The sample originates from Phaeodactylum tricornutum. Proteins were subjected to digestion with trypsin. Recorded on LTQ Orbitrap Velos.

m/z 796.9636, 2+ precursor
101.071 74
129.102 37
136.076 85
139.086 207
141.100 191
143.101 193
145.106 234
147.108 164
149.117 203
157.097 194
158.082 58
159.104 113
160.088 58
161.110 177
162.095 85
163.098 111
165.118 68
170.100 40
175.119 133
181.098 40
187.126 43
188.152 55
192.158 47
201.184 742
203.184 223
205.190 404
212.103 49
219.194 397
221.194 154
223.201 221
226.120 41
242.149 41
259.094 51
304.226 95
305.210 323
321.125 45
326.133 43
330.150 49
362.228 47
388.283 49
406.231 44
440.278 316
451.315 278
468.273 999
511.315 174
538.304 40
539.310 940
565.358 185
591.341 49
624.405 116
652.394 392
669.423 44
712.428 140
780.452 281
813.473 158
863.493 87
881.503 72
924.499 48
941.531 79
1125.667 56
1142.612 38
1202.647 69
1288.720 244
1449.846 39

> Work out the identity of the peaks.
- 101.07: Q immonium
- 136.08: Y immonium
- 242.15: internal IQ
- 305.21: whole tag
- 440.28: a1
- 451.32: y1
- 468.27: b1
- 511.32: a2
- 539.31: b2
- 565.36: y2
- 624.41: a3
- 652.39: b3
- 712.43: y3
- 780.45: b4
- 813.47: y4
- 863.49: b5-H2O
- 881.50: b5
- 924.50: y5-NH3
- 941.53: y5
- 1142.61: b7

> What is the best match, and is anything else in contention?
(itraq8)-YAIQTFNK(itraq8), high, 99%

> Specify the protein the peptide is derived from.
phosphoglycerate dehydrogenase (PTTT1_LOCUS38506, A0A8J9SD13), residues 52 to 59.

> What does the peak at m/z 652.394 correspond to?
You are looking at b3 at m/z 652.394, which corresponds to the first 3 residues (YAI), charge 1+.

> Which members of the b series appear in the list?
b1, b2, b3, b4, b5 and b7.